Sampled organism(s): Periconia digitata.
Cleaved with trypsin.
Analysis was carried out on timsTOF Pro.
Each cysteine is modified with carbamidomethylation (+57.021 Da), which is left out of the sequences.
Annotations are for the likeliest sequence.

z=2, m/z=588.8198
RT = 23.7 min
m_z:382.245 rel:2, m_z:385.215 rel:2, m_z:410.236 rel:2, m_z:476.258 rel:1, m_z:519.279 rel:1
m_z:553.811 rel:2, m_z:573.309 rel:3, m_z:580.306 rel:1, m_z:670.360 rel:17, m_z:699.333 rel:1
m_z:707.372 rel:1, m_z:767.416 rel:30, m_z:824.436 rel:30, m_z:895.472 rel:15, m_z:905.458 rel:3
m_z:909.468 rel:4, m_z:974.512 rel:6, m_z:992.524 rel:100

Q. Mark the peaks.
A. 476.258 y4 | 573.309 y5 +P | 670.360 y6 +P | 767.416 y7 +P | 824.436 y8 +G | 895.472 y9 +A | 992.524 y10 +P | 410.236 b5 | 382.245 a5 | 580.306 p-NH3 2+

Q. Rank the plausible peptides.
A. ALPAGPPPPGFR (99%)

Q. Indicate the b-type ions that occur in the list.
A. b5.

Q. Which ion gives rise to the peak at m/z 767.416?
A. That peak, m/z 767.416, is y7: the last 7 residues (PPPPGFR), charge 1+.

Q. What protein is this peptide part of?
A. 4Fe-4S ferredoxin-type domain-containing protein (PDIGIT_LOCUS8052, A0A9W4UH92), residues 47 to 58.

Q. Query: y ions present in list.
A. y4, y5, y6, y7, y8, y9 and y10.